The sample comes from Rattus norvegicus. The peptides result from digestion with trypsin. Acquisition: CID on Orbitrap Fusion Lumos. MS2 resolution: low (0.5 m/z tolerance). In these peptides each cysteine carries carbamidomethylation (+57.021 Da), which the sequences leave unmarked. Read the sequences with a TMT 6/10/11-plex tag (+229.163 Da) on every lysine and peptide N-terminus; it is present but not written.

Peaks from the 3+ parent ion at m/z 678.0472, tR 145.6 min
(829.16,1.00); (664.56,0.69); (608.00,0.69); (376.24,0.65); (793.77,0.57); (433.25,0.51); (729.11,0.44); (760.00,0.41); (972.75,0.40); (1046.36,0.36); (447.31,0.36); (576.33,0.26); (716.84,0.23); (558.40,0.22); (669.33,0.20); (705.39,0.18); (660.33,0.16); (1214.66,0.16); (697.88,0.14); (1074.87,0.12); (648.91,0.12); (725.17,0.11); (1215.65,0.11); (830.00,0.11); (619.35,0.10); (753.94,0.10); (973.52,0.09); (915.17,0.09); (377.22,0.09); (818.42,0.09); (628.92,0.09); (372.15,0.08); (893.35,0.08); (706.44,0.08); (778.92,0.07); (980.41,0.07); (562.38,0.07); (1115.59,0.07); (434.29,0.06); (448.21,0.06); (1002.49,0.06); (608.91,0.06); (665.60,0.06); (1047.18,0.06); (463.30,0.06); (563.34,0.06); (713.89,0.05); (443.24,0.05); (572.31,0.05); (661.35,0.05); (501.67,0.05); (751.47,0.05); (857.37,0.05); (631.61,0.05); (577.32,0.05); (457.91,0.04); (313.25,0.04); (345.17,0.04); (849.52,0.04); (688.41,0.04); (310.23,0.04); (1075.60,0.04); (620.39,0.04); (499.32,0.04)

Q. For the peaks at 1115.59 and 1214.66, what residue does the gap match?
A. The separation is 99.07, consistent with valine (V) at residue mass 99.07.

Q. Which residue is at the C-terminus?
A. Lysine [K].

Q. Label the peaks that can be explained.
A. 376.24 = y1 +K | 447.31 = y2 +A | 576.33 = y3 +E | 705.39 = y4 +E | 818.42 = y5 +L | 660.33 = b4 | 1002.49 = b7 +QDV | 501.67 = b7++ | 1115.59 = b8 +L | 1214.66 = b9 +V | 608.00 = b9++ | 664.56 = b10++ +L | 729.11 = b11++ +E | 793.77 = b12++ +E | 829.16 = b13++ +A | 688.41 = y4-NH3 | 558.40 = b8++ or y3-H2O | 377.22 = y1 13C | 448.21 = y2 13C | 577.32 = y3 13C | 661.35 = b4 13C | 706.44 = y4 13C | 1215.65 = b9 13C

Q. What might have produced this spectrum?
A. QSQSQDVLVLEEAK, 0.99